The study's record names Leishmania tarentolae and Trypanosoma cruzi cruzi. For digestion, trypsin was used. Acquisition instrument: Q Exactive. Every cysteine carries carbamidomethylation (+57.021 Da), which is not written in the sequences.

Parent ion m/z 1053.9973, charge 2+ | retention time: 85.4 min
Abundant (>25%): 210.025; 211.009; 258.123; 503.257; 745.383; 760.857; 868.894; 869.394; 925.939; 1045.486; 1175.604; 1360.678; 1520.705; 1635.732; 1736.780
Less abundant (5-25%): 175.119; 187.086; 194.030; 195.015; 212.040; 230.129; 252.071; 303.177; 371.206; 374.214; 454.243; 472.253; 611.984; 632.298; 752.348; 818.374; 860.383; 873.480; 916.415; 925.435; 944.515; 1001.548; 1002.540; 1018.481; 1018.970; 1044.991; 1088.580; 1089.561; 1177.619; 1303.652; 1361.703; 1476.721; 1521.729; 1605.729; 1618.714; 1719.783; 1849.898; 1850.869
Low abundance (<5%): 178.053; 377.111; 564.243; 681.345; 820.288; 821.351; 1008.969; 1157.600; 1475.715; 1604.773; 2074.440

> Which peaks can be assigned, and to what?
ion	m/z
y(1)	175.119
y(2)	303.177
y(3)	374.214
y(4)	503.257
y(5)	632.298
y(6)	745.383
y(7)	873.480
y(8)	944.515
y(11)	1175.604
y(12)	1303.652
y(13)	1360.678
y(14)	1520.705
y(14)^2	760.857
y(15)	1635.732
y(15)^2	818.374
y(16)	1736.780
y(16)^2	868.894
y(17)^2	925.435
y(18)^2	1018.481
b(2)	258.123
b(3)	371.206
b(4)	472.253
y(11)-H2O	1157.600
y(14)-NH3^2	752.348
y(15)-NH3	1618.714
y(16)-NH3^2	860.383
b(4)-H2O	454.243
a(2)	230.129
p-H2O^2	1044.991
p-NH3^2	1045.486
int. TDC	377.111
y(16)^2+i	869.394
y(17)^2+i	925.939

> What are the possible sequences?
1. AWITDCGQSSGAKLEEAQR 0.99

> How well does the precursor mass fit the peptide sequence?
The computed m/z is 1053.9973; the error is therefore 0.0 ppm.